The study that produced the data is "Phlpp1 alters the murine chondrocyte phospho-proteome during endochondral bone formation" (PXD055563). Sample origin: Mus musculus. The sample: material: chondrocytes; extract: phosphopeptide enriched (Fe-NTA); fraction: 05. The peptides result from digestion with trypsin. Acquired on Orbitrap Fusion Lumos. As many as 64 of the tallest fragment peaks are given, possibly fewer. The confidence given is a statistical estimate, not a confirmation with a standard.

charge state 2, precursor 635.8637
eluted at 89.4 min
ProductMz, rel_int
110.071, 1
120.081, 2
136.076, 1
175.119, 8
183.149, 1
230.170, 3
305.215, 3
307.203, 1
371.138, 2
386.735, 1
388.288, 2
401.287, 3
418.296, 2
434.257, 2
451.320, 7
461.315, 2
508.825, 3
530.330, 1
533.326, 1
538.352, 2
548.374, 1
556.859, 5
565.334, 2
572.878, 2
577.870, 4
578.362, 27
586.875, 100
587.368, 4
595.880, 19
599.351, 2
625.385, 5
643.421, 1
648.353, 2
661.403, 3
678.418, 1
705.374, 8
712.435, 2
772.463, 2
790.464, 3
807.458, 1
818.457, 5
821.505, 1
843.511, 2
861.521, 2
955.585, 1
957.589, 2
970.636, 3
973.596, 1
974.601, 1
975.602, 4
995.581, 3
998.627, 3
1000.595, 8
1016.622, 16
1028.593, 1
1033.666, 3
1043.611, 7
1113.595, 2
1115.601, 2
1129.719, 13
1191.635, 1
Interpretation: (tmtpro)-RLS(ph)ELLR
Probability: 99%
Modified residues: a TMTpro tag on the N-terminus and phosphorylation on S3
Molecular formula: C46[13C]7H97N14[15N]2O17P
Monoisotopic mass: 1269.7131 Da
Explained intensity: 39%
Bonds covered: 4 of 6
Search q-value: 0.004
Precursor neutral mass: 1269.713 Da
Ions assigned:
mz,ion
175.119,y1+
305.215,whole tag
386.735,b4-H3PO4++
401.287,y3+
461.315,b1+
530.330,y4+
586.875,prec-H3PO4++
599.351,y5-H3PO4+
643.421,b3-H3PO4+
712.435,y6-H3PO4+
772.463,b4-H3PO4+
998.627,b6-H3PO4+